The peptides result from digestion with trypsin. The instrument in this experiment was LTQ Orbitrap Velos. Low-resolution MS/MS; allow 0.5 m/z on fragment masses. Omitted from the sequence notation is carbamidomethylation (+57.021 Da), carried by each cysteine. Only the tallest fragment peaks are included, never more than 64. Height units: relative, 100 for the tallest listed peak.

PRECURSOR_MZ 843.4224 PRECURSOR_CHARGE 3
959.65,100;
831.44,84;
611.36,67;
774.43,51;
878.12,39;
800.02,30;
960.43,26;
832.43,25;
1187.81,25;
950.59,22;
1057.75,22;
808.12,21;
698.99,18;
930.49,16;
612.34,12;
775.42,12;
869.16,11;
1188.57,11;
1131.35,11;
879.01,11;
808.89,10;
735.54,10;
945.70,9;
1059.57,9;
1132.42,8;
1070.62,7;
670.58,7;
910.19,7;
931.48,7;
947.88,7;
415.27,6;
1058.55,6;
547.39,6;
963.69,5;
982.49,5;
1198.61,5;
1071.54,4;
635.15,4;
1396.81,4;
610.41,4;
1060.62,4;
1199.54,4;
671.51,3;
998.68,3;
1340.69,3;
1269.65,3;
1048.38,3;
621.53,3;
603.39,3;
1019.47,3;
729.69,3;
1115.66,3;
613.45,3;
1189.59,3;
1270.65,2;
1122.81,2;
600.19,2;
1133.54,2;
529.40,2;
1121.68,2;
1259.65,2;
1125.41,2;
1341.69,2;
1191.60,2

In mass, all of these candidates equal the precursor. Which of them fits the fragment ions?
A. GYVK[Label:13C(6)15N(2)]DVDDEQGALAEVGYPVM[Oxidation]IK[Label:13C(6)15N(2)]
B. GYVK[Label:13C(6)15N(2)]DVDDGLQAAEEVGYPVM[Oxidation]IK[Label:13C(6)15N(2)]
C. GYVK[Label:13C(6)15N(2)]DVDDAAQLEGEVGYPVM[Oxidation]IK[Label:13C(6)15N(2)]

B, peptide GYVK[Label:13C(6)15N(2)]DVDDGLQAAEEVGYPVM[Oxidation]IK[Label:13C(6)15N(2)]. b and y ions matched: 14 for A, 23 for B and 14 for C.

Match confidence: 0.99
Matched peaks: 415.27 y3 | 611.36 y5 | 612.34 y5 iso1 | 735.54 b14++ | 774.43 y6 | 775.42 y6 iso1 | 800.02 b15++ | 831.44 y7 | 832.43 y7 iso1 | 869.16 b17-H2O++ | 878.12 b17++ | 930.49 y8 | 931.48 y8 iso1 | 950.59 b18-H2O++ | 959.65 b18++ | 1057.75 b20++ | 1059.57 y9 | 1060.62 y9 iso1 | 1070.62 b10 | 1071.54 b10 iso1 | 1131.35 b21++ | 1187.81 b22++ | 1188.57 y10 | 1189.59 y10 iso1 | 1198.61 b11 | 1199.54 b11 iso1 | 1259.65 y11 | 1269.65 b12 | 1270.65 b12 iso1 | 1340.69 b13 | 1341.69 b13 iso1